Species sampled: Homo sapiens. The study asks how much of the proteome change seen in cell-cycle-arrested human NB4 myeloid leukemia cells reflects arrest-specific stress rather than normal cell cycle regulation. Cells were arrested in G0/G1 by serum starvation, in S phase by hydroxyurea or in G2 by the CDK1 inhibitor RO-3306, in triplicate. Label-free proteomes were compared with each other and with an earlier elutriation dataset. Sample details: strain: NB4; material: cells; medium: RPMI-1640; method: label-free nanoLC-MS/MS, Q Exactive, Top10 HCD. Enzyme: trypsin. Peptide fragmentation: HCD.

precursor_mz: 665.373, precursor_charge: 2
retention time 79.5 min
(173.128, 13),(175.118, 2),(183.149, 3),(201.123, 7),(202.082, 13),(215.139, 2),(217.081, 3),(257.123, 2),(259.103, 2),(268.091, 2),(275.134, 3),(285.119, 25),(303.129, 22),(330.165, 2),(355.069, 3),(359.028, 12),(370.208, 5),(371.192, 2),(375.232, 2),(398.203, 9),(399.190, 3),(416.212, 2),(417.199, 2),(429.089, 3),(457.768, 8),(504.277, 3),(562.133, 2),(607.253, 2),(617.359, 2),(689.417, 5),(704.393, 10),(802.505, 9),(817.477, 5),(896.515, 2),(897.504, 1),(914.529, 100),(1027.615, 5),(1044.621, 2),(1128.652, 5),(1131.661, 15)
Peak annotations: 175.118 is y1 +R | 375.232 is y3 +SI | 504.277 is y4 +Q(deam) | 617.359 is y5 +L | 704.393 is y6 +S | 817.477 is y7 +I | 914.529 is y8 +P | 457.768 is y8(2+) | 1027.615 is y9 +L | 1128.652 is y10 +T | 202.082 is b2 +SN | 303.129 is b3 +T | 416.212 is b4 +L | 896.515 is y8-18 | 897.504 is y8-17 | 285.119 is b3-18 | 398.203 is b4-18 | 399.190 is b4-17 | 275.134 is a3 | 173.128 is int IS-28 | 201.123 is int IS | 215.139 is int TL | 217.081 is int Q(deam)S | 330.165 is int SLQ(deam) | 417.199 is int SLQ(deam)S
Candidate sequences:
1. SNTLPISLQ(deam)SIR	very high
Modified residues: deamidation on Q9; Bond coverage: 9 of 11; Protein match: Leucine-rich PPR motif-containing protein, mitochondrial (LRPPRC, P42704); Position in protein: 530-541; Protein's organism: Homo sapiens; Precursor neutral mass: 1328.731 Da; Order taken from the database: S1-N2, S10-I11